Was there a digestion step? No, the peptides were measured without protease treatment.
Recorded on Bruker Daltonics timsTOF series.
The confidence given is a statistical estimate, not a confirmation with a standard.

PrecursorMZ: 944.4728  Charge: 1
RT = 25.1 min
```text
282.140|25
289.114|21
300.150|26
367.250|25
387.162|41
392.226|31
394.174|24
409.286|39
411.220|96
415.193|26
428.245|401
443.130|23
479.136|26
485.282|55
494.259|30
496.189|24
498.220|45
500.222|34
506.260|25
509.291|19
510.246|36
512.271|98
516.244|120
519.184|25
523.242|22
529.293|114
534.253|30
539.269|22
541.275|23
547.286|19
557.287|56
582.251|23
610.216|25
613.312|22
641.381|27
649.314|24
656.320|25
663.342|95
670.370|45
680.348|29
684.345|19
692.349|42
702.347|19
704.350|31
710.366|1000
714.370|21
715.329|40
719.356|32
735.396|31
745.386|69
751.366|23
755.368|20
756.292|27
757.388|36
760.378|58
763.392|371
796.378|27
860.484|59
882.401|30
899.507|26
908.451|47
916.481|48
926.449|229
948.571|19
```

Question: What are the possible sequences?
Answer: SFPTTKTY - 99%

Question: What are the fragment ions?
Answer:
- 710.366: y6
- 428.245: int. PTTK
- 763.392: b7
- 926.449: precursor-H2O
- 516.244: b5-H2O
- 529.293: int. PTTKT
- 512.271: y4
- 411.220: y3
- 745.386: b7-H2O
- 692.349: y6-H2O
- 735.396: a7
- 494.259: y4-H2O
- 534.253: b5
- 300.150: int. PTT
- 415.193: b4-H2O
- 282.140: int. PTT-H2O
- 506.260: a5
- 613.312: y5

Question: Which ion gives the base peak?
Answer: The ion at m/z 710.366 is y6, corresponding to the last 6 residues (PTTKTY), charge 1+.